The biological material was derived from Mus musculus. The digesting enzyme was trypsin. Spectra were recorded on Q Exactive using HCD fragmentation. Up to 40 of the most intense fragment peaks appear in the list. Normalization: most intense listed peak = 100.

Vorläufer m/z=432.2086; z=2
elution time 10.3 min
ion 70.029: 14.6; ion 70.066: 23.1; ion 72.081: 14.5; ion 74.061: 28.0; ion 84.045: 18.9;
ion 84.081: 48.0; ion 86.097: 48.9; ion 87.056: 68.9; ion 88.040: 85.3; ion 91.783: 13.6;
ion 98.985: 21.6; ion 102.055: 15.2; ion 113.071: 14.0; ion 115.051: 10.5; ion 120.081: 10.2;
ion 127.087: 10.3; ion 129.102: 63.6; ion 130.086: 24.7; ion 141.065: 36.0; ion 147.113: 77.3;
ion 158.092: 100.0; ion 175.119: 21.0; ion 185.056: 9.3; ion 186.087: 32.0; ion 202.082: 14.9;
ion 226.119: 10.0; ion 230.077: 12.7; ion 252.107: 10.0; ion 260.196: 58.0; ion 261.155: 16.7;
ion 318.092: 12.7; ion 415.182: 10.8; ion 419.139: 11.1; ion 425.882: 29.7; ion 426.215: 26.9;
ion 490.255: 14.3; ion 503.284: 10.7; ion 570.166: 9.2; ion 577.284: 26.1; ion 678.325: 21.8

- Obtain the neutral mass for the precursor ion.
  862.403 Da = 2 × (m/z − 1.00728).

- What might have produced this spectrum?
  NATSDDIK (prob. 99%)

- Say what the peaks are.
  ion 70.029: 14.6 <none>; ion 70.066: 23.1 <none>; ion 72.081: 14.5 <none>; ion 74.061: 28.0 <imm(T)>; ion 84.045: 18.9 <none>;
ion 84.081: 48.0 <imm(K-NH3)>; ion 86.097: 48.9 <imm(L/I)>; ion 87.056: 68.9 <a1>; ion 88.040: 85.3 <imm(D)>; ion 91.783: 13.6 <none>;
ion 98.985: 21.6 <none>; ion 102.055: 15.2 <none>; ion 113.071: 14.0 <none>; ion 115.051: 10.5 <none>; ion 120.081: 10.2 <none>;
ion 127.087: 10.3 <none>; ion 129.102: 63.6 <y1-H2O>; ion 130.086: 24.7 <y1-NH3>; ion 141.065: 36.0 <none>; ion 147.113: 77.3 <y1>;
ion 158.092: 100.0 <a2>; ion 175.119: 21.0 <none>; ion 185.056: 9.3 <none>; ion 186.087: 32.0 <b2>; ion 202.082: 14.9 <none>;
ion 226.119: 10.0 <none>; ion 230.077: 12.7 <none>; ion 252.107: 10.0 <none>; ion 260.196: 58.0 <y2>; ion 261.155: 16.7 <none>;
ion 318.092: 12.7 <internal-SDD>; ion 415.182: 10.8 <none>; ion 419.139: 11.1 <internal-TSDD>; ion 425.882: 29.7 <none>; ion 426.215: 26.9 <none>;
ion 490.255: 14.3 <y4>; ion 503.284: 10.7 <none>; ion 570.166: 9.2 <none>; ion 577.284: 26.1 <y5>; ion 678.325: 21.8 <y6>

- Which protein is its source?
  DnaJ homolog subfamily C member 5 (Dnajc5, P60904), residues 25 to 32.

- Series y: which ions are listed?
  y1, y2, y4, y5 and y6.